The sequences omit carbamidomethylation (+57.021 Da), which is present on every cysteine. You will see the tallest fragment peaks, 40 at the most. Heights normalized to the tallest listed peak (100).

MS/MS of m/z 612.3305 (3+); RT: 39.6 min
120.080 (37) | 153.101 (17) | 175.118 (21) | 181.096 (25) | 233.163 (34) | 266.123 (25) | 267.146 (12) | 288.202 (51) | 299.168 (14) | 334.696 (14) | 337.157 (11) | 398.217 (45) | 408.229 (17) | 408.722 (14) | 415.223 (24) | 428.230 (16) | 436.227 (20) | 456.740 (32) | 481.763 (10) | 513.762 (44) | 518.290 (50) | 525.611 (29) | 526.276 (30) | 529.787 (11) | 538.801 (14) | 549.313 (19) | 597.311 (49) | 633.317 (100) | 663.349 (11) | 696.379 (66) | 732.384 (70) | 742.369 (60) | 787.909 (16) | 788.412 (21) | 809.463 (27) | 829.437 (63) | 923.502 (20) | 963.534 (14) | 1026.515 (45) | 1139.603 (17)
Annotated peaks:
m/z 633.317: y5
m/z 732.384: y6
m/z 696.379: b6
m/z 829.437: y7
m/z 288.202: y2
m/z 518.290: y4
m/z 597.311: b5
m/z 398.217: b3
m/z 1026.515: y9
m/z 513.762: y9^2
m/z 120.080: imm. F
m/z 233.163: a2
m/z 456.740: y8^2
m/z 526.276: b4
m/z 525.611: y14^3
m/z 809.463: b7
m/z 266.123: internal HQ
m/z 181.096: internal T[Dehydrated]P
m/z 415.223: y7^2
m/z 175.118: y1
m/z 788.412: y14^2 M+1
m/z 436.227: internal HQAV
m/z 923.502: b8
m/z 153.101: internal T[Dehydrated]P-CO
m/z 1139.603: y10
m/z 787.909: y14^2
m/z 299.168: internal QAV
m/z 337.157: internal HQA
Best candidate: FLHQAVLNT[Dehydrated]PVDTEIR (prob. 0.90)
Modified residues: dehydration on T9 | Error: -2.2 ppm | Share of listed intensity explained: 82% | Bonds covered: 13 of 15 | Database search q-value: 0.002 | Precursor neutral mass: 1833.970 Da

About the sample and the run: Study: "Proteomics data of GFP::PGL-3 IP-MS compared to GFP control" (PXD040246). Sample species: Caenorhabditis elegans. Enzyme used for proteolysis: trypsin. Fragment spectra were generated by HCD and measured on Orbitrap Exploris 480.